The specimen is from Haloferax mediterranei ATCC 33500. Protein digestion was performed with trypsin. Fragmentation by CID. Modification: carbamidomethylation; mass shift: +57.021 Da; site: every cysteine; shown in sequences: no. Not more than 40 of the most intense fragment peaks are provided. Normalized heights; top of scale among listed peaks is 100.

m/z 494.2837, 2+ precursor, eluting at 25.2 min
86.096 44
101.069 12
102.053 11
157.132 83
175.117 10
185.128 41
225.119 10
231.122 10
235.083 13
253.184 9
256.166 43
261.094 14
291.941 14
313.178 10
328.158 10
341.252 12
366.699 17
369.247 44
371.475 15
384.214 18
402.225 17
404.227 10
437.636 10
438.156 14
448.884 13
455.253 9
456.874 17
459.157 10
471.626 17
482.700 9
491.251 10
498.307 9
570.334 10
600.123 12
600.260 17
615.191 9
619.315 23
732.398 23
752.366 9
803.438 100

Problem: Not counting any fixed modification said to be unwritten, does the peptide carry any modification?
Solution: No, none.

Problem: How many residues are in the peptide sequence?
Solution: Residues: 9.

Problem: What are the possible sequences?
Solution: AIALQSTQR
Posterior probability: 0.99

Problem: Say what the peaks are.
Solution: 86.096: imm L/I, 101.069: imm Q, 157.132: a2, 175.117: y1, 185.128: b2, 256.166: b3, 341.252: a4, 366.699: y6^2+, 369.247: b4, 402.225: y7^2+, 404.227: y3, 491.251: y4, 619.315: y5, 732.398: y6, 803.438: y7